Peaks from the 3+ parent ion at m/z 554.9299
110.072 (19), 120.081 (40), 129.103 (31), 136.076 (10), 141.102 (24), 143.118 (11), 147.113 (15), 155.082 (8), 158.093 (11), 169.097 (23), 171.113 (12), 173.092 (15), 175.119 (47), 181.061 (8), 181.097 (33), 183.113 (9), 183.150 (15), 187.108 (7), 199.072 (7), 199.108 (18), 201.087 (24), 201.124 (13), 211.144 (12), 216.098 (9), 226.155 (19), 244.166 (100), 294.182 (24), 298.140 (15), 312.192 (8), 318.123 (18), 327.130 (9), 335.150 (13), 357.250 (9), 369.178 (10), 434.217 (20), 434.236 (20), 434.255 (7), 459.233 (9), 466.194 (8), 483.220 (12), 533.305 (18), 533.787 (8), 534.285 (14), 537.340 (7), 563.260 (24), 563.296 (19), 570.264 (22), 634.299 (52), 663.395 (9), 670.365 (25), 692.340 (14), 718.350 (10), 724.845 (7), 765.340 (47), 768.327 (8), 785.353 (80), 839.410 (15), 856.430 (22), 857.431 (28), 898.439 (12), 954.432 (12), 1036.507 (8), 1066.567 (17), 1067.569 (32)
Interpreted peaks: y(1)-NH3 158.093, y(1) 175.119, b(2)-NH3 199.072, b(2) 216.098, y(2)-NH3 318.123, int. PND 327.130, y(2) 335.150, y(3) 434.217, b(4) 459.233, y(4) 563.260, y(5) 634.299, y(6) 765.340, b(7)-NH3 768.327, b(7) 785.353, b(8) 898.439
Proposed peptides:
- SQSRPNDIMAEVC(cam)R [99%]
Modified residues: carbamidomethylation on C13; Theoretical neutral mass: 1661.7614 Da; Mass error: +3.9 ppm; Intensity explained: 30%; Backbone bonds with an ion: 9 of 13; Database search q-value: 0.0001; Stretches of unproven order: S1-Q2, S3-R4, P5-D7
Further peaks fit a co-eluting peptide: IPAEANPLADHVSATR/3 at m/z 554.63, with b(2) 211.144, y(4) 434.236, y(5) 533.305, y(6) 670.365, y(8) 856.430, y(10) 1066.567

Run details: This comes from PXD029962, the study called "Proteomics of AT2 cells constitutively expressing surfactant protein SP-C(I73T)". Sample from Mus musculus. Conditions of this sample: strain: C57BL/6J; material: isolated lung alveolar type 2 cells; genotype: wild type (WT/CreERT). Proteolytic enzyme: trypsin. Measured on Q Exactive HF (HCD).